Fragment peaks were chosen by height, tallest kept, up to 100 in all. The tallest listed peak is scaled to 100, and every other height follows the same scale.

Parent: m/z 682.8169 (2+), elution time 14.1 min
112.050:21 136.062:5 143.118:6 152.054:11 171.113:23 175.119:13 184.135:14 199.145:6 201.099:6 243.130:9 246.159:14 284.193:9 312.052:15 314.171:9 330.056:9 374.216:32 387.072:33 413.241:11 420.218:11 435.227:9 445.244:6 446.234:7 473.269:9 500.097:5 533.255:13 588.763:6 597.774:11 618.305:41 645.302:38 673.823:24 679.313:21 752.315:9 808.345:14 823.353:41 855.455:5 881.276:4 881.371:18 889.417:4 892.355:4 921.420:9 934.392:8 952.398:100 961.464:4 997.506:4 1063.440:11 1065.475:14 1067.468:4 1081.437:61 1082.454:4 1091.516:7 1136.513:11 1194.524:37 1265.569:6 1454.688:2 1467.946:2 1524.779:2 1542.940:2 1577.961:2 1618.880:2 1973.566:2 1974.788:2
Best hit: VALEAC[Glutathione]VQAR
Estimated confidence: 90%
Modifications: glutathionylation on C6
Molecular formula: C54H93N17O20S2
Calculated mass: 1363.6224 Da
Precursor mass error: -2.3 ppm
Cleavages seen: 9 of 9
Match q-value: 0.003
Organism: Arabidopsis thaliana
Precursor neutral mass: 1363.619 Da
Residues the ladder does not order: none
Fragment annotation:
m/z 952.398: y6
m/z 1081.437: y7
m/z 1194.524: y8
m/z 374.216: y3
m/z 673.823: parent-H2O++
m/z 171.113: b2
m/z 881.371: y5
m/z 246.159: y2
m/z 175.119: y1
m/z 597.774: y8++
m/z 1063.440: y7-H2O
m/z 413.241: b4
m/z 284.193: b3
m/z 314.171: int ALE
m/z 143.118: a2
m/z 588.763: y8-H2O++
m/z 1265.569: y9
m/z 892.355: b6

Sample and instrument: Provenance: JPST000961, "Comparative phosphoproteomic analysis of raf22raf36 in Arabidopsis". Sampled organism(s): Arabidopsis thaliana. Proteolysis was carried out with trypsin. Mass spectrometer: TripleTOF 5600.